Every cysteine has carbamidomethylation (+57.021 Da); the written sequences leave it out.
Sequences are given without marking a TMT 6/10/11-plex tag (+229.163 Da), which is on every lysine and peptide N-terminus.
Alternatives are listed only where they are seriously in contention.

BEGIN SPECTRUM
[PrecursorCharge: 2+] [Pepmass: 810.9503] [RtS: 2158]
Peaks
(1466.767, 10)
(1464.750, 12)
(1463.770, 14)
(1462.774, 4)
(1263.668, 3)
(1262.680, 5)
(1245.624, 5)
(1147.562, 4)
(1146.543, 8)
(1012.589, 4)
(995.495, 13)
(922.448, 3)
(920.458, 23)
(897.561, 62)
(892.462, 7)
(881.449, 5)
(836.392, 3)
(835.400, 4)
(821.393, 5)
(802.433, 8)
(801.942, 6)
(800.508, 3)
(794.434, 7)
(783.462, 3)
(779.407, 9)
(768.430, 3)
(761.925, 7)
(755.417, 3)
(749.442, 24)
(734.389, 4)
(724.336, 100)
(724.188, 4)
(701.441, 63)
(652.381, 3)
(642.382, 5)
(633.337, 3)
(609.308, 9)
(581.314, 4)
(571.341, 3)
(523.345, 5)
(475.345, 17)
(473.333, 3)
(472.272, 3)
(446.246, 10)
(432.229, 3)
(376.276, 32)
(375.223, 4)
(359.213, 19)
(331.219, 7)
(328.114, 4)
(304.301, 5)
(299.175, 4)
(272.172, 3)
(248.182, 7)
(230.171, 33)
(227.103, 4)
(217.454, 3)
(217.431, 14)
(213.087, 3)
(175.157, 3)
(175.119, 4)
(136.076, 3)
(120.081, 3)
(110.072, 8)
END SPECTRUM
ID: ESYDPVPEVK
Probability: 0.99
Modifications: only the fixed ones
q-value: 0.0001
From protein: Hydroxysteroid dehydrogenase-like protein 2 (Hsdl2, Q4V8F9)
Organism: Rattus norvegicus
Precursor neutral mass: 1619.886 Da
Order not shown by the fragments: P7-E8
Annotated peaks: 136.076 is Y immonium; 213.087 is internal DP; 227.103 is internal PE; 230.171 is tag ion; 331.219 is a1; 359.213 is b1; 376.276 is y1; 446.246 is b2; 475.345 is y2; 581.314 is a3; 609.308 is b3; 701.441 is y4; 724.336 is b4; 800.508 is y5; 801.942 is precursor-H2O^2+; 802.433 is precursor-NH3^2+; 821.393 is b5; 892.462 is a6; 897.561 is y6; 920.458 is b6; 1012.589 is y7; 1146.543 is b8; 1245.624 is b9; 1262.680 is y9

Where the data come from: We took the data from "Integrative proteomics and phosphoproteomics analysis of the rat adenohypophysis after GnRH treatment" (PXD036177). Biological source: Rattus norvegicus. Experimental condition: material: adenohypophysis; multiplexed conditions: negative control and GnRH (gonadorelin) treated. Proteolysis: trypsin. The measurements used Q Exactive HF as the mass spectrometer and HCD for fragmentation.